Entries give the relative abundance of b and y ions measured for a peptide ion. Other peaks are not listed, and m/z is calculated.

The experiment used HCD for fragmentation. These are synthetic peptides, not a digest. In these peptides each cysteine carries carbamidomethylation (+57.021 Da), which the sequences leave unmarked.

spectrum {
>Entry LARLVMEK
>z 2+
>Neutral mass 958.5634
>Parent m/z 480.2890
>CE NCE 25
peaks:
mz: 147.113 rel: 78.76 ann: y1+
mz: 276.155 rel: 16.55 ann: y2+
mz: 407.236 rel: 26.27 ann: b7++
mz: 553.382 rel: 32.32 ann: b5+
mz: 619.348 rel: 27.10 ann: y5+
mz: 684.423 rel: 52.15 ann: b6+
mz: 813.465 rel: 100.00 ann: b7+
}

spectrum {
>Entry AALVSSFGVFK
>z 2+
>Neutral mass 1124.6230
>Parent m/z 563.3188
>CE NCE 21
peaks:
mz: 143.081 rel: 12.02 ann: b2+
mz: 147.113 rel: 3.39 ann: y1+
mz: 256.166 rel: 56.74 ann: b3+
mz: 294.181 rel: 4.42 ann: y2+
mz: 355.234 rel: 26.56 ann: b4+
mz: 442.266 rel: 7.17 ann: b5+
mz: 450.271 rel: 8.58 ann: y4+
mz: 492.282 rel: 34.28 ann: y9++
mz: 527.800 rel: 4.04 ann: y10++
mz: 529.298 rel: 3.53 ann: b6+
mz: 597.340 rel: 13.94 ann: y5+
mz: 684.372 rel: 21.20 ann: y6+
mz: 771.404 rel: 100.00 ann: y7+
mz: 870.472 rel: 57.86 ann: y8+
mz: 983.556 rel: 24.49 ann: y9+
}

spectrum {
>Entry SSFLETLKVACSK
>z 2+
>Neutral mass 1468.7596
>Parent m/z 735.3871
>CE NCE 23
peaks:
mz: 147.113 rel: 8.86 ann: y1+
mz: 234.145 rel: 29.42 ann: y2+
mz: 322.140 rel: 44.12 ann: b3+
mz: 394.175 rel: 43.80 ann: y3+
mz: 435.224 rel: 32.08 ann: b4+
mz: 465.213 rel: 56.84 ann: y4+
mz: 518.279 rel: 27.22 ann: y9++
mz: 564.266 rel: 75.98 ann: b5+
mz: 564.281 rel: 75.98 ann: y5+
mz: 574.821 rel: 49.19 ann: y10++
mz: 648.355 rel: 100.00 ann: y11++
mz: 665.314 rel: 8.85 ann: b6+
mz: 691.871 rel: 6.68 ann: y12++
mz: 692.376 rel: 76.81 ann: y6+
mz: 778.398 rel: 25.63 ann: b7+
mz: 805.460 rel: 43.07 ann: y7+
mz: 906.493 rel: 96.73 ann: b8+
mz: 906.508 rel: 96.73 ann: y8+
mz: 1005.562 rel: 28.93 ann: b9+
mz: 1035.550 rel: 86.08 ann: y9+
mz: 1076.599 rel: 22.71 ann: b10+
mz: 1148.634 rel: 30.15 ann: y10+
mz: 1236.629 rel: 21.07 ann: b11+
}

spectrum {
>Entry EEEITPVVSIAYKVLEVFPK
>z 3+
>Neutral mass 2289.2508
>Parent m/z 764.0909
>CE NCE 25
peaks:
mz: 147.113 rel: 0.76 ann: y1+
mz: 244.166 rel: 9.59 ann: y2+
mz: 259.092 rel: 8.68 ann: b2+
mz: 388.135 rel: 10.54 ann: b3+
mz: 391.234 rel: 3.21 ann: y3+
mz: 480.300 rel: 0.26 ann: y8++
mz: 490.302 rel: 2.24 ann: y4+
mz: 501.219 rel: 2.38 ann: b4+
mz: 561.832 rel: 0.63 ann: y9++
mz: 597.350 rel: 5.62 ann: y10++
mz: 602.267 rel: 1.99 ann: b5+
mz: 619.345 rel: 1.62 ann: y5+
mz: 653.892 rel: 0.63 ann: y11++
mz: 697.408 rel: 5.70 ann: y12++
mz: 732.429 rel: 2.24 ann: y6+
mz: 746.942 rel: 6.30 ann: y13++
mz: 796.477 rel: 2.30 ann: y14++
mz: 831.497 rel: 1.86 ann: y7+
mz: 845.003 rel: 100.00 ann: y15++
mz: 895.527 rel: 69.29 ann: y16++
mz: 950.519 rel: 0.78 ann: b17++
mz: 952.069 rel: 16.39 ann: y17++
mz: 959.592 rel: 1.73 ann: y8+
mz: 1016.590 rel: 15.64 ann: y18++
mz: 1081.111 rel: 0.68 ann: y19++
mz: 1122.656 rel: 2.34 ann: y9+
mz: 1193.693 rel: 3.92 ann: y10+
mz: 1306.777 rel: 1.00 ann: y11+
mz: 1393.809 rel: 2.20 ann: y12+
mz: 1492.877 rel: 0.92 ann: y13+
mz: 1591.946 rel: 0.30 ann: y14+
}

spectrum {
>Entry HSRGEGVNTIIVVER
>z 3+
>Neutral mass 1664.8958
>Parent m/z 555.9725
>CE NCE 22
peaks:
mz: 175.119 rel: 7.43 ann: y1+
mz: 304.162 rel: 3.48 ann: y2+
mz: 308.195 rel: 5.32 ann: y5++
mz: 362.180 rel: 9.87 ann: b7++
mz: 403.230 rel: 13.34 ann: y3+
mz: 419.202 rel: 24.66 ann: b8++
mz: 469.726 rel: 64.99 ann: b9++
mz: 472.282 rel: 3.00 ann: y8++
mz: 502.298 rel: 39.99 ann: y4+
mz: 526.268 rel: 79.74 ann: b10++
mz: 582.810 rel: 33.13 ann: b11++
mz: 615.382 rel: 100.00 ann: y5+
mz: 624.285 rel: 3.12 ann: b6+
mz: 632.344 rel: 9.60 ann: b12++
mz: 681.878 rel: 3.64 ann: b13++
mz: 723.353 rel: 8.51 ann: b7+
mz: 728.466 rel: 17.47 ann: y6+
mz: 746.399 rel: 2.96 ann: b14++
mz: 764.926 rel: 7.39 ann: y14++
mz: 829.514 rel: 8.70 ann: y7+
mz: 837.396 rel: 4.93 ann: b8+
mz: 938.444 rel: 6.33 ann: b9+
mz: 943.557 rel: 5.18 ann: y8+
mz: 1051.528 rel: 5.21 ann: b10+
}

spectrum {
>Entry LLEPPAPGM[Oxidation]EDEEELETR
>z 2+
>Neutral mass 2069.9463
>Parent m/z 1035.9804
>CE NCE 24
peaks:
mz: 175.119 rel: 0.38 ann: y1+
mz: 227.175 rel: 2.68 ann: b2+
mz: 276.167 rel: 0.92 ann: y2+
mz: 356.218 rel: 1.18 ann: b3+
mz: 405.209 rel: 0.61 ann: y3+
mz: 453.271 rel: 0.84 ann: b4+
mz: 518.293 rel: 0.65 ann: y4+
mz: 550.324 rel: 0.27 ann: b5+
mz: 621.361 rel: 5.63 ann: b6+
mz: 647.336 rel: 0.25 ann: y5+
mz: 725.804 rel: 5.51 ann: y12++
mz: 761.322 rel: 0.94 ann: y13++
mz: 776.378 rel: 0.48 ann: y6+
mz: 809.849 rel: 2.04 ann: y14++
mz: 858.375 rel: 100.00 ann: y15++
mz: 905.421 rel: 0.50 ann: y7+
mz: 922.896 rel: 3.09 ann: y16++
mz: 1020.448 rel: 0.40 ann: y8+
mz: 1353.547 rel: 0.34 ann: y11+
mz: 1450.600 rel: 7.85 ann: y12+
mz: 1521.637 rel: 0.45 ann: y13+
mz: 1618.690 rel: 1.55 ann: y14+
mz: 1715.743 rel: 1.39 ann: y15+
}

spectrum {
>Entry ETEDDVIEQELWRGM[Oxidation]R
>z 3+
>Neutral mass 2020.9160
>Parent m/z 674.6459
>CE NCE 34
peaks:
mz: 175.119 rel: 20.81 ann: y1+
mz: 231.098 rel: 19.19 ann: b2+
mz: 268.142 rel: 1.04 ann: y4++
mz: 361.182 rel: 1.68 ann: y5++
mz: 379.176 rel: 5.08 ann: y3+
mz: 417.724 rel: 6.45 ann: y6++
mz: 482.245 rel: 4.62 ann: y7++
mz: 546.274 rel: 27.08 ann: y8++
mz: 590.194 rel: 1.04 ann: b5+
mz: 610.796 rel: 59.38 ann: y9++
mz: 667.338 rel: 100.00 ann: y10++
mz: 716.872 rel: 31.62 ann: y11++
mz: 721.356 rel: 1.70 ann: y5+
mz: 774.385 rel: 30.35 ann: y12++
mz: 831.899 rel: 32.52 ann: y13++
mz: 834.440 rel: 1.55 ann: y6+
mz: 896.420 rel: 19.96 ann: y14++
mz: 946.944 rel: 3.16 ann: y15++
mz: 963.483 rel: 0.91 ann: y7+
mz: 1220.584 rel: 1.10 ann: y9+
}

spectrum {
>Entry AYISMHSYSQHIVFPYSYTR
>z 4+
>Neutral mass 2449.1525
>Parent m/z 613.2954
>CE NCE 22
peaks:
mz: 175.119 rel: 1.32 ann: y1+
mz: 220.119 rel: 1.21 ann: y3++
mz: 235.108 rel: 21.56 ann: b2+
mz: 263.635 rel: 5.64 ann: y4++
mz: 276.167 rel: 2.05 ann: y2+
mz: 348.192 rel: 1.64 ann: b3+
mz: 393.693 rel: 15.61 ann: y6++
mz: 439.230 rel: 12.13 ann: y3+
mz: 467.227 rel: 4.50 ann: y7++
mz: 506.578 rel: 5.60 ann: b13+++
mz: 526.262 rel: 64.11 ann: y4+
mz: 555.601 rel: 6.95 ann: b14+++
mz: 587.952 rel: 2.54 ann: b15+++
mz: 628.972 rel: 2.37 ann: y15+++
mz: 641.833 rel: 1.56 ann: y10++
mz: 642.307 rel: 11.24 ann: b16+++
mz: 653.288 rel: 6.46 ann: b11++
mz: 671.317 rel: 4.71 ann: b17+++
mz: 689.325 rel: 12.81 ann: y5+
mz: 701.663 rel: 26.83 ann: y17+++
mz: 709.830 rel: 7.90 ann: b12++
mz: 739.358 rel: 100.00 ann: y18+++
mz: 749.378 rel: 2.02 ann: y12++
mz: 759.354 rel: 30.18 ann: b19+++
mz: 759.364 rel: 30.18 ann: b13++
mz: 786.378 rel: 16.15 ann: y6+
mz: 793.712 rel: 11.90 ann: y19+++
mz: 832.898 rel: 94.09 ann: b14++
mz: 933.446 rel: 6.04 ann: y7+
mz: 962.956 rel: 7.95 ann: b16++
mz: 1032.515 rel: 7.32 ann: y8+
}

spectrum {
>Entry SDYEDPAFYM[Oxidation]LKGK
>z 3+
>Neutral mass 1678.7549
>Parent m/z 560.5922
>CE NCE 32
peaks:
mz: 147.113 rel: 11.27 ann: y1+
mz: 203.066 rel: 44.02 ann: b2+
mz: 204.134 rel: 25.56 ann: y2+
mz: 332.229 rel: 12.08 ann: y3+
mz: 366.130 rel: 7.84 ann: b3+
mz: 378.210 rel: 4.06 ann: y6++
mz: 445.313 rel: 12.37 ann: y4+
mz: 451.744 rel: 5.10 ann: y7++
mz: 487.262 rel: 3.21 ann: y8++
mz: 495.172 rel: 1.84 ann: b4+
mz: 535.789 rel: 100.00 ann: y9++
mz: 592.349 rel: 14.76 ann: y5+
mz: 593.302 rel: 19.20 ann: y10++
mz: 610.199 rel: 5.09 ann: b5+
mz: 657.824 rel: 7.87 ann: y11++
mz: 739.355 rel: 12.72 ann: y12++
mz: 755.412 rel: 32.67 ann: y6+
mz: 778.289 rel: 3.55 ann: b7+
mz: 796.869 rel: 1.36 ann: y13++
mz: 902.480 rel: 27.27 ann: y7+
mz: 925.357 rel: 1.02 ann: b8+
mz: 973.518 rel: 14.65 ann: y8+
mz: 1070.570 rel: 24.00 ann: y9+
mz: 1185.597 rel: 8.08 ann: y10+
mz: 1314.640 rel: 2.18 ann: y11+
}

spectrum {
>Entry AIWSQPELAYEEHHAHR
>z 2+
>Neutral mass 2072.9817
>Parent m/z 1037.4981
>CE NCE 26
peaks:
mz: 175.119 rel: 14.82 ann: y1+
mz: 185.128 rel: 6.08 ann: b2+
mz: 312.178 rel: 10.69 ann: y2+
mz: 371.208 rel: 21.19 ann: b3+
mz: 383.215 rel: 17.00 ann: y3+
mz: 458.240 rel: 15.49 ann: b4+
mz: 520.274 rel: 21.55 ann: y4+
mz: 586.298 rel: 12.29 ann: b5+
mz: 657.333 rel: 17.96 ann: y5+
mz: 744.853 rel: 61.13 ann: y12++
mz: 786.375 rel: 9.74 ann: y6+
mz: 808.882 rel: 8.40 ann: y13++
mz: 852.398 rel: 26.71 ann: y14++
mz: 915.418 rel: 11.19 ann: y7+
mz: 925.478 rel: 4.28 ann: b8+
mz: 945.438 rel: 39.67 ann: y15++
mz: 996.515 rel: 3.90 ann: b9+
mz: 1078.481 rel: 25.44 ann: y8+
mz: 1149.518 rel: 24.88 ann: y9+
mz: 1159.578 rel: 2.50 ann: b10+
mz: 1262.603 rel: 10.22 ann: y10+
mz: 1391.645 rel: 4.65 ann: y11+
mz: 1417.663 rel: 2.58 ann: b12+
mz: 1488.698 rel: 100.00 ann: y12+
mz: 1616.756 rel: 4.74 ann: y13+
mz: 1691.781 rel: 3.84 ann: b14+
mz: 1703.788 rel: 6.29 ann: y14+
mz: 1899.877 rel: 3.09 ann: b16+
}